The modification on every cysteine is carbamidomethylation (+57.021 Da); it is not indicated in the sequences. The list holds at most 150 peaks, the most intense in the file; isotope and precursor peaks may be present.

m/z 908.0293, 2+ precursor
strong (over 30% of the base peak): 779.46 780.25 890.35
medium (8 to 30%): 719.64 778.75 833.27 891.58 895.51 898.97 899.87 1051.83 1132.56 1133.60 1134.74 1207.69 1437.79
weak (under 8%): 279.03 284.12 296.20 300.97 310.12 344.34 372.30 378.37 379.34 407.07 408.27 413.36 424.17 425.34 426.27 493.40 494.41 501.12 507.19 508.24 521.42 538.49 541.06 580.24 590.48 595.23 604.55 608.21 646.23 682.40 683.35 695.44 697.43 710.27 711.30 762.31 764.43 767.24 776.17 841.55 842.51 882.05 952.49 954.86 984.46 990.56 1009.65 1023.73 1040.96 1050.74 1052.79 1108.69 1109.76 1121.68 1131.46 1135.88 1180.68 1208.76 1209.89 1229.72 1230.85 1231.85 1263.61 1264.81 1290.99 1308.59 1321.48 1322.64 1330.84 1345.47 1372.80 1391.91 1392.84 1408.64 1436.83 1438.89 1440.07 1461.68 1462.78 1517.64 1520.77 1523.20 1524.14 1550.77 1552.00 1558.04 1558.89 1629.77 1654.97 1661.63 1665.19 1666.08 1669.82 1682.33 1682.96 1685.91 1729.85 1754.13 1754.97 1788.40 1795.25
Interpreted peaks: 833.27 b16²⁺, 898.97 prec-H2O²⁺, 719.64 b14²⁺, 1437.79 b14, 1207.69 y12 or b12, 764.43 y7, 1438.89 b14 iso1, 1391.91 y14, 1550.77 b15, 695.44 b6, 1108.69 b11, 952.49 b9
First choice: R(+6)K(+4)EPSSLGSVGVTEINK(+4), confident, 99%
Theoretical neutral mass: 1814.0445 Da
Source protein: Uncharacterized protein C1orf226 (C1orf226, A1L170)
Residues: 68-84
Protein's organism: Homo sapiens
Order not fixed by the main ion series: R1-E3, P4-S6, L7-S9, V12-E14

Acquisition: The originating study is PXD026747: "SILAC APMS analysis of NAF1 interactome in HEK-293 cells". Sample from Homo sapiens. Affinity purification of GFP-tagged H/ACA RNP proteins (NAF1, NHP2, GAR1) from inducible HEK293 cells with SILAC labelling against control cells without the tagged protein. The aim is to map the interactome and the assembly intermediates of box H/ACA RNPs. Recorded for this sample: strain: Flp-In T-REx 293; material: cells; time: 3 h induction. The peptides come from proteins digested with trypsin. Tandem mass spectra were obtained on LTQ Orbitrap Elite. Fragment m/z values are accurate only to about 0.5.